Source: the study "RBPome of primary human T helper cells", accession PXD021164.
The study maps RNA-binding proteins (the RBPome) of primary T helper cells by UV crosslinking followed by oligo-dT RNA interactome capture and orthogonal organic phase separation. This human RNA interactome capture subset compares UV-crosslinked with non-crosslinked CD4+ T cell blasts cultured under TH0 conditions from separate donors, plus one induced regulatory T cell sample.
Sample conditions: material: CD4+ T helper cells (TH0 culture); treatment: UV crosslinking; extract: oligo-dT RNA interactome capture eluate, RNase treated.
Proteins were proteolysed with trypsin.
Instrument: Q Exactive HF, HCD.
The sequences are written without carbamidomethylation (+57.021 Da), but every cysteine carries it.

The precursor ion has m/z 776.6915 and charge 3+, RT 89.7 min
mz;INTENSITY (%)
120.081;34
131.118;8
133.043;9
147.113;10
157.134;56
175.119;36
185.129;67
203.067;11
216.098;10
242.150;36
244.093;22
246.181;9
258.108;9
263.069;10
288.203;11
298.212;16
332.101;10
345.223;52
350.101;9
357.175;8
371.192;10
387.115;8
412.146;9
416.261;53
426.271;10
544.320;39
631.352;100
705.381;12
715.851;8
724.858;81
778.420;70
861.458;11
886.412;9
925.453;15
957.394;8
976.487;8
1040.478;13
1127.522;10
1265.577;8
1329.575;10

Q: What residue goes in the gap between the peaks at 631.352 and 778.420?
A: With a residue mass of 147.068, phenylalanine (F) matches the gap of 147.068.

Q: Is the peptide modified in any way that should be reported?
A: Yes, oxidation on M14.

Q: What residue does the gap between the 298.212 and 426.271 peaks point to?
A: Observed difference: 128.059. Matching residue: glutamine (Q). Residue mass: 128.059.

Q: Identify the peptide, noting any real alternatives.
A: AILQENGCLSDSDM[+15.9949]FSQAGLR [99%]

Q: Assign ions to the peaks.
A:
175.119 → y1 +R
288.203 → y2 +L
345.223 → y3 +G
416.261 → y4 +A
544.320 → y5 +Q
631.352 → y6 +S
778.420 → y7 +F
925.453 → y8 +M[+15.9949]
1040.478 → y9 +D
1127.522 → y10 +S
1329.575 → y12 +SD
185.129 → b2 +AI
298.212 → b3 +L
426.271 → b4 +Q
886.412 → b8
861.458 → y8-64
976.487 → y9-64
1265.577 → y12-64
157.134 → a2
203.067 → int. SD
216.098 → int. SQ
242.150 → int. LQ
244.093 → int. EN
258.108 → int. QE
263.069 → int. DM[+15.9949]
332.101 → int. NGC
350.101 → int. SDM[+15.9949]
371.192 → int. LQE
120.081 → immonium F
133.043 → immonium C(cam)